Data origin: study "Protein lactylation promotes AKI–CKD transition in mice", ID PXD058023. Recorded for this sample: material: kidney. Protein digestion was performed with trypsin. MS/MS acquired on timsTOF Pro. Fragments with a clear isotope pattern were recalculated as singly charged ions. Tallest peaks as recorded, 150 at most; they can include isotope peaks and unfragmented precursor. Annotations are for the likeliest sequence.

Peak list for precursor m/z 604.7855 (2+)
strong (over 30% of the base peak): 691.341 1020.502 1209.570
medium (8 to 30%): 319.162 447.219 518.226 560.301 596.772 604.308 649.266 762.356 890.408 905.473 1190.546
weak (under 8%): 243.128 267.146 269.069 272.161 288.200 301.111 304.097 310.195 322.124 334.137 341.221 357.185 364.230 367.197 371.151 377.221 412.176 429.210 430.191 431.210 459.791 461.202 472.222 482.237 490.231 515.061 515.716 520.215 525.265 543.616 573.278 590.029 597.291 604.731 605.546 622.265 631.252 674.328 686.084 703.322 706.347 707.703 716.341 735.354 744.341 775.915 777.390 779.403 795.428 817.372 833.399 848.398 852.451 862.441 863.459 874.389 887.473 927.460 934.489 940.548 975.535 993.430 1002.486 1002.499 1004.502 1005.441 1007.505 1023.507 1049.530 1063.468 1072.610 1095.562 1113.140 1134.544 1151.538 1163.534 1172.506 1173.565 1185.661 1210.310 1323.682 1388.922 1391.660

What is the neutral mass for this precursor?
(m/z − 1.00728) × 2 = 1207.556 Da.

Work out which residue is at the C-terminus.
Lysine [K].

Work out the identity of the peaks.
y3 +DGK	319.16
y4 +Q	447.22
y5 +I	560.30
y6 +M	691.34
y7 +K(+86.04)	905.47
y8 +D	1020.50
y9 +M	1151.54
b3 +GMD	304.10
b4 +K(+86.04)	518.23
b5 +M	649.27
b6 +I	762.36
b7 +Q	890.41
b8 +D	1005.44
y4-H2O	429.21
y4-NH3	430.19
y7-H2O	887.47
y8-H2O	1002.49
b5-H2O	631.25
b6-H2O	744.34
a4	490.23
internal-QDG	301.11
internal-MDK(+86.04)	461.20

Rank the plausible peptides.
#1 GMDK(+86.04)MIQDGK [90%]

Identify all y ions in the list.
y3, y4, y5, y6, y7, y8 and y9.